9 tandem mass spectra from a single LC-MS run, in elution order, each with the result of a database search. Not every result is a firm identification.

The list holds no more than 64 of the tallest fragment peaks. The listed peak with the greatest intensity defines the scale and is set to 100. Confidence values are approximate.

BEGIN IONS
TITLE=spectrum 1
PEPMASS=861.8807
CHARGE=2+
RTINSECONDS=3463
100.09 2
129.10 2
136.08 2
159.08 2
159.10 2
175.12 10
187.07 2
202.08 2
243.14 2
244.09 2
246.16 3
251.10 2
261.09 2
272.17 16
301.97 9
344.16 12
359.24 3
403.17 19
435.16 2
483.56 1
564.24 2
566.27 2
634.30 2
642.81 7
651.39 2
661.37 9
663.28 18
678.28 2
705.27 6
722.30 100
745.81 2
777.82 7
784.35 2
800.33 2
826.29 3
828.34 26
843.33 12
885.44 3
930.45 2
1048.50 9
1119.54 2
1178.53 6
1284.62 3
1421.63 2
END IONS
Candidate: NSTGDEAYNDN(deam)GLVPR - 0.65; alternatively NSTGDEAYN(deam)DNGLVPR - 0.15
Localization is not certain.
Annotation (best match): 175.12 [y1 +R]; 272.17 [y2 +P]; 885.44 [y8]; 1048.50 [y9 +Y]; 1119.54 [y10 +A]; 202.08 [b2 +NS]; 136.08 [Imm-Y]

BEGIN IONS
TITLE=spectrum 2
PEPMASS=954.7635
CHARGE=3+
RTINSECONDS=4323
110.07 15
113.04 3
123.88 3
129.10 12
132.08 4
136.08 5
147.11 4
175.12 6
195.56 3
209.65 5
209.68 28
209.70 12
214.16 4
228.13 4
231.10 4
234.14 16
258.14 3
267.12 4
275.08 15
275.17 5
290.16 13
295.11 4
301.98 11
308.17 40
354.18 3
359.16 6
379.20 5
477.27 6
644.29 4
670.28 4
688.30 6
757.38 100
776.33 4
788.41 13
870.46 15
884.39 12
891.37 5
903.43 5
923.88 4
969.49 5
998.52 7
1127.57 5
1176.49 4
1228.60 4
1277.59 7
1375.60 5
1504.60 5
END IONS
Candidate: NC(cam)STGFHFPQQAEETEQIPVQEER isolated at M+1 - 0.90
Annotation: 175.12 [y1 +R]; 757.38 [y6]; 379.20 [y6^2]; 870.46 [y7 +I]; 998.52 [y8 +Q]; 1127.57 [y9 +E]; 1228.60 [y10 +T]; 275.08 [b2 +NC(cam)]; 1176.49 [b10]; 1375.60 [b12 +QA]; 688.30 [b12^2]; 923.88 [b16-NH3^2]; 228.13 [internal-VQ]; 231.10 [internal-ET]; 354.18 [internal-PQQ]; 359.16 [internal-TEQ]; 110.07 [Imm-H]

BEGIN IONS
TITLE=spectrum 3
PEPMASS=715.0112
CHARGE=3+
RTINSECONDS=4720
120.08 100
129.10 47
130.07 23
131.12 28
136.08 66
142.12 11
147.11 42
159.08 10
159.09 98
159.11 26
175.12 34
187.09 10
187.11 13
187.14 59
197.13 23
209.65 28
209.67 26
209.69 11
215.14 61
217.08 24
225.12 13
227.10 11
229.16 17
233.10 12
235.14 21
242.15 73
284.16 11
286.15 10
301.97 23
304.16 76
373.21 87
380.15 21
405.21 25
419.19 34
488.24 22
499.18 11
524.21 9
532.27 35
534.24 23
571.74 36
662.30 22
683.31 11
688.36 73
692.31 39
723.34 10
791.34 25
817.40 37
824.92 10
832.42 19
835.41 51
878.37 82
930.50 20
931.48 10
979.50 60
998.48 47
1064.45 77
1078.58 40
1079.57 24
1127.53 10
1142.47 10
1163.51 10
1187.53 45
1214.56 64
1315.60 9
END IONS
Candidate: KNIGQFSGFVWSEQEEEK isolated at M+1 - 0.99
Annotation: 147.11 [y1 +K]; 405.21 [y3 +EE]; 534.24 [y4 +E]; 662.30 [y5 +Q]; 791.34 [y6 +E]; 878.37 [y7 +S]; 1064.45 [y8 +W]; 1163.51 [y9 +V]; 832.42 [b8]; 979.50 [b9 +F]; 1078.58 [b10 +V]; 129.10 [y1-H2O]; 524.21 [y8-NH3^2]; 120.08 [Imm-F]; 159.09 [Imm-W]

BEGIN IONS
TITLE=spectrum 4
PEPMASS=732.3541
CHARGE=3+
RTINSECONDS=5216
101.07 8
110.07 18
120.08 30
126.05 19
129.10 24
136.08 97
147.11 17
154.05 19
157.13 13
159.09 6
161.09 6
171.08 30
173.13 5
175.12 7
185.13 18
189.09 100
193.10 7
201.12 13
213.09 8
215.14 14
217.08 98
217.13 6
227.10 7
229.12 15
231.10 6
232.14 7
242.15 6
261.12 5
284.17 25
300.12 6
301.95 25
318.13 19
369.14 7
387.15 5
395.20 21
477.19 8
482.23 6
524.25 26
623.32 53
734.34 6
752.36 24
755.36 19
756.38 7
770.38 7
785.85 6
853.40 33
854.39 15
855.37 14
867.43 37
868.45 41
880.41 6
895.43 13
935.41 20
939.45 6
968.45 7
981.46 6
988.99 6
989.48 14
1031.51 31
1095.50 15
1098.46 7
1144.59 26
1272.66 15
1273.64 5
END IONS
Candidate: SETSSNSDIQLYLDQLDHK isolated at M+2 - 0.60; alternatively SETSSN(deam)SDIQLYLDQLDHK isolated at M+1 - 0.25; alternatively SETSSNSDIQ(deam)LYLDQLDHK isolated at M+1 - 0.15
Either deamidation, or the instrument picked a heavier isotope.
Annotation (best match): 147.11 [y1 +K]; 284.17 [y2 +H]; 755.36 [y6]; 868.45 [y7 +L]; 1031.51 [y8 +Y]; 1144.59 [y9 +L]; 1272.66 [y10 +Q]; 988.99 [y17^2]; 217.08 [b2 +SE]; 318.13 [b3 +T]; 129.10 [y1-H2O]; 623.32 [y5-NH3]; 300.12 [b3-H2O]; 387.15 [b4-H2O]; 189.09 [a2]; 201.12 [internal-DI-CO]; 213.09 [internal-ET-H2O]; 229.12 [internal-DI]; 231.10 [internal-ET]; 242.15 [internal-IQ]; 101.07 [Imm-Q]; 110.07 [Imm-H]; 136.08 [Imm-Y]; 989.48 [y17^2+i]

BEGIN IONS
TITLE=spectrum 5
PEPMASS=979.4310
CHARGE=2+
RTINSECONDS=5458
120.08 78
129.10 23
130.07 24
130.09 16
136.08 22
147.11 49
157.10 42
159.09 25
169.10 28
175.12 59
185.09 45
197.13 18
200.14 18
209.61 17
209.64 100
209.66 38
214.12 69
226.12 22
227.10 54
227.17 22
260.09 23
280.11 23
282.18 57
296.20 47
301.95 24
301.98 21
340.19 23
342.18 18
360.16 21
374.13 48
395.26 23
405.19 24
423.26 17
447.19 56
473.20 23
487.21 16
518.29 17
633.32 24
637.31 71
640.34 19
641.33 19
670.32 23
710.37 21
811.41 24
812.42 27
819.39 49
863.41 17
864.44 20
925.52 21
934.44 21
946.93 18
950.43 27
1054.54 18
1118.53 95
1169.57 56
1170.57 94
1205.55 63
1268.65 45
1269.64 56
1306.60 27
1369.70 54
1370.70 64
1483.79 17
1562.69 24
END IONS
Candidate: SPFDGM(ox)TSPAMWDTLER isolated at M+1 - 0.99
Annotation: 175.12 [y1 +R]; 518.29 [y4 +TLE]; 633.32 [y5 +D]; 819.39 [y6 +W]; 950.43 [y7 +M]; 1118.53 [y9 +PA]; 1205.55 [y10 +S]; 1306.60 [y11 +T]; 185.09 [b2 +SP]; 447.19 [b4 +FD]; 157.10 [a2]; 360.16 [internal-PFD]; 120.08 [Imm-F]; 159.09 [Imm-W]

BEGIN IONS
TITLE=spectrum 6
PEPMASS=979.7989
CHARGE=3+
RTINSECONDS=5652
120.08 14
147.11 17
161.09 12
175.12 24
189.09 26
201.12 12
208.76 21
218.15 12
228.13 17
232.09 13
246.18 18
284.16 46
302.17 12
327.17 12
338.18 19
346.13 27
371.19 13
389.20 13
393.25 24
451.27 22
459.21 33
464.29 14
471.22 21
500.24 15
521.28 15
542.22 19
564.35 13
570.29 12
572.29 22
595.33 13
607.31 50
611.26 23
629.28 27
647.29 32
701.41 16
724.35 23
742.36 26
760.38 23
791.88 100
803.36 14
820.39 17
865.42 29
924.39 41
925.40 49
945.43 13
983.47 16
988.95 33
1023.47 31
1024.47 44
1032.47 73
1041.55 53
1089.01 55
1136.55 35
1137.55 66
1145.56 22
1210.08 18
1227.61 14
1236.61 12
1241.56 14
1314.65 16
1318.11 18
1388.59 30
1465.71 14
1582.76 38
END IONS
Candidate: STISEEILSSC(cam)FPGNSGEPNEHLLYR isolated at M+1 - 0.99
Annotation: 175.12 [y1 +R]; 338.18 [y2 +Y]; 451.27 [y3 +L]; 564.35 [y4 +L]; 701.41 [y5 +H]; 1041.55 [y8 +PNE]; 521.28 [y8^2]; 1227.61 [y10 +GE]; 1314.65 [y11 +S]; 1582.76 [y14 +PGN]; 791.88 [y14^2]; 865.42 [y15^2 +F]; 945.43 [y16^2 +C(cam)]; 988.95 [y17^2 +S]; 1032.47 [y18^2 +S]; 1089.01 [y19^2 +L]; 1145.56 [y20^2 +I]; 1210.08 [y21^2 +E]; 1318.11 [y23^2 +SE]; 189.09 [b2 +ST]; 302.17 [b3 +I]; 389.20 [b4 +S]; 647.29 [b6 +EE]; 760.38 [b7 +I]; 1023.47 [y18-H2O^2]; 1136.55 [y20-H2O^2]; 284.16 [b3-H2O]; 371.19 [b4-H2O]; 500.24 [b5-H2O]; 629.28 [b6-H2O]; 742.36 [b7-H2O]; 161.09 [a2]; 201.12 [internal-IS]; 346.13 [internal-SEE]; 459.21 [internal-ISEE]; 542.22 [internal-PGNSGE]; 120.08 [Imm-F]

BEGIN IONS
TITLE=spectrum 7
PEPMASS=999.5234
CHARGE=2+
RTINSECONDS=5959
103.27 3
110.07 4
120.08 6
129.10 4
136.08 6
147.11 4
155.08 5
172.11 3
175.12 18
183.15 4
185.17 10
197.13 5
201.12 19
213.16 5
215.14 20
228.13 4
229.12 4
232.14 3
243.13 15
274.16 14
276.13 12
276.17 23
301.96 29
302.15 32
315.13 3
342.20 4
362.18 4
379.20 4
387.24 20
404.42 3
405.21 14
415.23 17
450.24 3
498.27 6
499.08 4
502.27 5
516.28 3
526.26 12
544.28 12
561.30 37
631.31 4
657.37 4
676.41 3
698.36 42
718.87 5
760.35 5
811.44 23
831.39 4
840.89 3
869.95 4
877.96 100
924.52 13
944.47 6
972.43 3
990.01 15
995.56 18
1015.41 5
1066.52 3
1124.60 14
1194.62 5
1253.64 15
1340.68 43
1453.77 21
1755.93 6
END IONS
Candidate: ELPGFISEEALLHGVETR isolated at M+1 - 0.99
Annotation: 175.12 [y1 +R]; 276.17 [y2 +T]; 405.21 [y3 +E]; 561.30 [y5 +GV]; 698.36 [y6 +H]; 811.44 [y7 +L]; 924.52 [y8 +L]; 995.56 [y9 +A]; 1124.60 [y10 +E]; 1253.64 [y11 +E]; 1340.68 [y12 +S]; 1453.77 [y13 +I]; 877.96 [y16^2 +PGF]; 243.13 [b2 +EL]; 544.28 [b5 +PGF]; 657.37 [b6 +I]; 718.87 [b13^2]; 379.20 [b4-H2O]; 526.26 [b5-H2O]; 215.14 [a2]; 516.28 [a5]; 990.01 [p-H2O^2]; 155.08 [internal-PG]; 201.12 [internal-IS]; 229.12 [internal-VE]; 302.15 [internal-PGF]; 415.23 [internal-LPGF]; 502.27 [internal-PGFIS]; 631.31 [internal-PGFISE]; 110.07 [Imm-H]; 120.08 [Imm-F]

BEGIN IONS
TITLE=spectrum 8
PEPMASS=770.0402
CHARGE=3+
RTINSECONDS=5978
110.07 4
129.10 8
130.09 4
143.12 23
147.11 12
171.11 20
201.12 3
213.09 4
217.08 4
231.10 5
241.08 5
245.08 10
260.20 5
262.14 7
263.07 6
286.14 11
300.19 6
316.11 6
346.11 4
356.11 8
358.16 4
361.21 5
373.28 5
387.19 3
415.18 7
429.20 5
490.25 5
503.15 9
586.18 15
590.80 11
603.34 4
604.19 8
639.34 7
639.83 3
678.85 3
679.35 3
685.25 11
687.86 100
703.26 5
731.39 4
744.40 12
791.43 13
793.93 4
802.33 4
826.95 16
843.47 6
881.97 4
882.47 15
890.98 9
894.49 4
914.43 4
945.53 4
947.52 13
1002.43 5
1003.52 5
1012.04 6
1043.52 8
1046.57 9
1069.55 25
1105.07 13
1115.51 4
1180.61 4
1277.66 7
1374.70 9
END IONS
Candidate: TKFEATLPDIM(ox)ESFNDLYR isolated at M+2 - 0.55; alternatively GDQDDPFALESSTAGLDDTLIK - 0.10
Different peptides fit this precursor.
Annotation (best match): 914.43 [y7]; 791.43 [b7]; 1003.52 [b9 +PD]

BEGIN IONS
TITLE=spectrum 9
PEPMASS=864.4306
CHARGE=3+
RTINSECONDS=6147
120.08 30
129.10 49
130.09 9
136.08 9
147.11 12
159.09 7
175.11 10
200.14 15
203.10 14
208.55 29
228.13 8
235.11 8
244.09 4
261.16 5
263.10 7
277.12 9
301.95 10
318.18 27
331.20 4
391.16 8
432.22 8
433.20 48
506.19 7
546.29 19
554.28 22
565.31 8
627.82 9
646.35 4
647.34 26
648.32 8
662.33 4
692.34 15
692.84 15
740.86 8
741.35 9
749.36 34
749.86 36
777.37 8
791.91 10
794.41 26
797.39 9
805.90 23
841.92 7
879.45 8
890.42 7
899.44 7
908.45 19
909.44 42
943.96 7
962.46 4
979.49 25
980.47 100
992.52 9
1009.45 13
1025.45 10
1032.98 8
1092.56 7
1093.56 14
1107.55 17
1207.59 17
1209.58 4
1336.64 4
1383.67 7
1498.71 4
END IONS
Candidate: TTKPHAGWIDFENIADFTLN(deam)GNK isolated at M+1 - 0.90
Annotation: 147.11 [y1 +K]; 261.16 [y2 +N]; 318.18 [y3 +G]; 433.20 [y4 +N(deam)]; 546.29 [y5 +L]; 647.34 [y6 +T]; 794.41 [y7 +F]; 909.44 [y8 +D]; 980.47 [y9 +A]; 1093.56 [y10 +I]; 1207.59 [y11 +N]; 1336.64 [y12 +E]; 203.10 [b2 +TT]; 331.20 [b3 +K]; 565.31 [b5 +PH]; 879.45 [b8 +AGW]; 1107.55 [b10 +ID]; 554.28 [b10^2]; 627.82 [b11^2 +F]; 1383.67 [b12 +E]; 692.34 [b12^2]; 749.36 [b13^2 +N]; 805.90 [b14^2 +I]; 129.10 [y1-H2O]; 130.09 [y1-NH3]; 777.37 [y7-NH3]; 962.46 [y9-H2O]; 797.39 [b14-NH3^2]; 890.42 [b16-NH3^2]; 175.11 [a2]; 200.14 [internal-NI-CO]; 228.13 [internal-NI]; 244.09 [internal-EN]; 263.10 [internal-DF]; 277.12 [internal-FE]; 391.16 [internal-FEN]; 506.19 [internal-DFEN]; 120.08 [Imm-F]; 159.09 [Imm-W]; 692.84 [b12^2+i]; 749.86 [b13^2+i]

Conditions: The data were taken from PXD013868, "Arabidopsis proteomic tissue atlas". The biological material was derived from Arabidopsis thaliana. The sample: strain: Columbia-0; genotype: wild type. Proteolysis was carried out with trypsin. Spectra were recorded on Q Exactive HF using HCD fragmentation.